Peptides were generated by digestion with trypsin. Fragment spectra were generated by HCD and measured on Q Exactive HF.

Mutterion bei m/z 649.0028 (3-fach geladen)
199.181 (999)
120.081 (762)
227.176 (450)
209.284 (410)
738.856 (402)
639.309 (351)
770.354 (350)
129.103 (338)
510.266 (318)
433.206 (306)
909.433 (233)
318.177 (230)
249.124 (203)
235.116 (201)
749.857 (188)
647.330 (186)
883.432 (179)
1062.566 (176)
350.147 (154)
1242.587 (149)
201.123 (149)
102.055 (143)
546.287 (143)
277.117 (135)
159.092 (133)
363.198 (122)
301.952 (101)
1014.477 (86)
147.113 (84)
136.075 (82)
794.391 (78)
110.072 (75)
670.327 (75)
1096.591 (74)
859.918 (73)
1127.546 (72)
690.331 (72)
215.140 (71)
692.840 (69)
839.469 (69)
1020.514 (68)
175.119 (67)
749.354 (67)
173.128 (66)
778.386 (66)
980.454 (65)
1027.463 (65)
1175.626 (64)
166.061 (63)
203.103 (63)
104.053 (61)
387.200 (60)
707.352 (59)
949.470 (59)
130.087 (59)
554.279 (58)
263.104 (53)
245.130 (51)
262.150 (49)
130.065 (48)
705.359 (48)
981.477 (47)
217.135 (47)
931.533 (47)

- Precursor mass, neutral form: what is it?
  A neutral mass of 1943.987 Da follows from (m/z − 1.00728) × 3.

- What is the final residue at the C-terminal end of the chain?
  R, arginine.

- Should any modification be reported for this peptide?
  No, there is none to report.

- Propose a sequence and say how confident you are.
  LLLEPHDLMLMEFTSR
Confidence in the match: 99%

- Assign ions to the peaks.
  102.06: E immonium; 104.05: M immonium; 110.07: H immonium; 120.08: F immonium; 175.12: y1; 199.18: a2; 217.14: int(LM-CO); 227.18: b2; 245.13: int(LM); 249.12: int(FT); 262.15: y2; 277.12: int(EF); 350.15: int(PHD); 363.20: y3; 510.27: y4; 639.31: y5; 690.33: y11++; 707.35: int(PHDLML); 738.86: y12++; 770.35: y6; 859.92: y14++; 883.43: y7; 931.53: b8; 1014.48: y8; 1062.57: b9; 1127.55: y9; 1175.63: b10; 1242.59: y10

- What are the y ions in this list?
  y1, y2, y3, y4, y5, y6, y7, y8, y9, y10, y11, y12 and y14.

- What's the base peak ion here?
  The ion at m/z 199.181 is a2, corresponding to the first 2 residues (LL), charge 1+, minus CO.